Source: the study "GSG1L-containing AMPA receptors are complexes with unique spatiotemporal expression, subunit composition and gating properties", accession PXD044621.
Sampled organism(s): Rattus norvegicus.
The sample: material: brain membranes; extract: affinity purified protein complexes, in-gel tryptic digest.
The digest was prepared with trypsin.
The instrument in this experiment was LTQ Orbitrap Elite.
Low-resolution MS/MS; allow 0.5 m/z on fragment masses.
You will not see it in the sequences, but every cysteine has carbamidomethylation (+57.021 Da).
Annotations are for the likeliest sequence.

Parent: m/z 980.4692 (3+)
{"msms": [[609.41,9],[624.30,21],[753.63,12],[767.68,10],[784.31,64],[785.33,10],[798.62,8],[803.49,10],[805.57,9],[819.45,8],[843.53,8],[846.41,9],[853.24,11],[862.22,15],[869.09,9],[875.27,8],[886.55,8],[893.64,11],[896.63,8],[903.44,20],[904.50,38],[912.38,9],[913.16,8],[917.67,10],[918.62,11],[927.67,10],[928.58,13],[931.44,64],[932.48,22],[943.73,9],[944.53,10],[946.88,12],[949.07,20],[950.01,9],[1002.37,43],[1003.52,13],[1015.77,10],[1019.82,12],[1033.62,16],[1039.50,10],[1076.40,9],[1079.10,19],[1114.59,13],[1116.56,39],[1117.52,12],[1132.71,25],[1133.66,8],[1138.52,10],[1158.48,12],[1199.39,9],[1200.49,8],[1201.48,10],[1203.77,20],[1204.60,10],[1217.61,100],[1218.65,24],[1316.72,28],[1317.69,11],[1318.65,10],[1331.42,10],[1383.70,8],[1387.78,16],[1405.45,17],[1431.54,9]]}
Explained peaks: 624.30 y5, 784.31 y6, 931.44 y7, 1002.37 y8, 1116.56 y9, 1217.61 y10, 1316.72 y11, 1387.78 y12, 869.09 y15(2+), 1033.62 b9, 1132.71 b10, 1203.77 b11, 862.22 b16(2+), 886.55 b8-H2O, 1114.59 b10-H2O, 904.50 b8 or y16(2+), 785.33 y6 isotope, 932.48 y7 isotope, 1003.52 y8 isotope, 1117.52 y9 isotope, 1133.66 b10 isotope, 1204.60 b11 isotope, 1218.65 y10 isotope, 1317.69 y11 isotope
Sequence: LTPHIDNLEVAN[+0.9840]SFAVTNAFCSQFSR (prob. 0.90)
Chemical formula: C129H195N35O42S | Calculated mass: 2938.3920 Da | Intensity explained: 59% | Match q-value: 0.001 | Protein match: Glutamate receptor 2 (Gria2, P19491) | Observed mass: 2938.386 Da | Order not shown by the fragments: L1-E9, N12-F14, S22-R26